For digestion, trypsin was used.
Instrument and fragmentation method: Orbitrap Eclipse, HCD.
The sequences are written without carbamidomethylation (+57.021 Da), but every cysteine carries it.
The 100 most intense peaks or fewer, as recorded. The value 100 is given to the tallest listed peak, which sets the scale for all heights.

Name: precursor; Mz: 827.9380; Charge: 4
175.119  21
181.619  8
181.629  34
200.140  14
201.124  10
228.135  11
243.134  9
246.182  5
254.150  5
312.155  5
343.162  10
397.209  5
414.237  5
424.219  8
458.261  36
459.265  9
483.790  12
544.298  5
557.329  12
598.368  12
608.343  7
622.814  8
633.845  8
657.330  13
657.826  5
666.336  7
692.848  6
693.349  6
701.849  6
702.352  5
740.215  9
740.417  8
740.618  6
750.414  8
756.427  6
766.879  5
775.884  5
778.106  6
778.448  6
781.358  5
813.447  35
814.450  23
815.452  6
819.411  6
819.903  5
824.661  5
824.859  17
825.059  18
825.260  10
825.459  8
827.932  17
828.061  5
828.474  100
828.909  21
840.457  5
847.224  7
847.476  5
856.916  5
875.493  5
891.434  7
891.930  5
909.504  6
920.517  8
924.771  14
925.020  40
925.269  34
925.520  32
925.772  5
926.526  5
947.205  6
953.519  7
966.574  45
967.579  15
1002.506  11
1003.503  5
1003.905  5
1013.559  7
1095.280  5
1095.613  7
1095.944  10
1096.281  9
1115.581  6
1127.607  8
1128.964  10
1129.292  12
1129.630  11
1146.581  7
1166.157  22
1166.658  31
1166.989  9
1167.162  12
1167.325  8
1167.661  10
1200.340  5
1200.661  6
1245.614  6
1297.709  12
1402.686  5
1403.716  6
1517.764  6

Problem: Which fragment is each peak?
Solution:
246.182	y2 +VK
458.261	y4 +PD
557.329	y5 +V
756.427	y7 +AQ
813.447	y8 +G
1013.559	y10 +SL
1127.607	y11 +N
1297.709	y13 +GL
1002.506	b9
1115.581	b10 +L
622.814	b11^2 +E
666.336	b12^2 +S
1402.686	b13 +A
701.849	b13^2
856.916	b15^2 +FY
909.504	y9-NH3
254.150	b3-H2O
312.155	b6-NH3^2
657.330	b12-H2O^2
692.848	b13-H2O^2
693.349	b13-NH3^2
766.879	b14-NH3^2
891.434	b16-H2O^2
827.932	prec^4
459.265	y4 iso1
657.826	b12-H2O^2 iso1
702.352	b13^2 iso1
814.450	y8 iso1
815.452	y8 iso2
891.930	b16-H2O^2 iso1
1003.503	b9 iso1

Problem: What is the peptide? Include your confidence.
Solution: ASLDRPFTNLESAFYSIVGLNSLGAQVPDVK
Confidence: firm, 99%
Alternatives: n/a

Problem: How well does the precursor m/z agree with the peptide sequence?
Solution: The deviation from the calculated m/z of 827.9345 is +4.2 ppm.